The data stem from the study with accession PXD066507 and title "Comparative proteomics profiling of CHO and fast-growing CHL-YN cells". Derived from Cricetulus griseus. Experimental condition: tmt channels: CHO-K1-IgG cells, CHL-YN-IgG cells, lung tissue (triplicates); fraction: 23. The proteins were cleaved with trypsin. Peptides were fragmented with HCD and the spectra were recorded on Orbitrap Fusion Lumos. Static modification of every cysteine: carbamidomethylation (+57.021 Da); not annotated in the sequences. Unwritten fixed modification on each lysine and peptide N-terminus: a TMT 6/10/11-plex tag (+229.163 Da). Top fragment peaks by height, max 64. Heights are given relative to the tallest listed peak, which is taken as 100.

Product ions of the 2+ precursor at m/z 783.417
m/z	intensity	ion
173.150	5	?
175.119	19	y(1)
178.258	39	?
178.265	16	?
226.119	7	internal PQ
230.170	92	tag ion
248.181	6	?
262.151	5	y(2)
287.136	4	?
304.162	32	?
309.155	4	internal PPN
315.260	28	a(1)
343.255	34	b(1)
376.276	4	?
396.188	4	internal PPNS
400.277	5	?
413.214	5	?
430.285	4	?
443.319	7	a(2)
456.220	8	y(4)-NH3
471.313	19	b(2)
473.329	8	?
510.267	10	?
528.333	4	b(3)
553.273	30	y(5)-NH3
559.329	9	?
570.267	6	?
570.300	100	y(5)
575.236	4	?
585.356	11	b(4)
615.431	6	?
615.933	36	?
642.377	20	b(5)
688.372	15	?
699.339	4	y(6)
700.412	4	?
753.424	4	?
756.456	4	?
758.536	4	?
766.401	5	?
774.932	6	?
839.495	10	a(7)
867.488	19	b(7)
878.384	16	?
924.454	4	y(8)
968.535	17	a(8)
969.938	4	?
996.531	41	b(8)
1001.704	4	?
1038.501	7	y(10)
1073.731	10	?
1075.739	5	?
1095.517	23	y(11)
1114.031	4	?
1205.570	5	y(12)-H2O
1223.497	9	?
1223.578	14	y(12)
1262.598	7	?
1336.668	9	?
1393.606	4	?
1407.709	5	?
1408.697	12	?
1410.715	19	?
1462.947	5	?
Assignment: LQGGGPQEPPNSR (confidence 99%)
Chemical formula: C63[13C]4H109N20[15N]O22 | Intensity explained: 60% | Bonds covered: 9 of 12 | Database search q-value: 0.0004 | From protein: Kinesin light chain (Klc2, G3I2F0) | Position in protein: 564-576 | Residues the ladder does not order: P6-Q7, P9-N11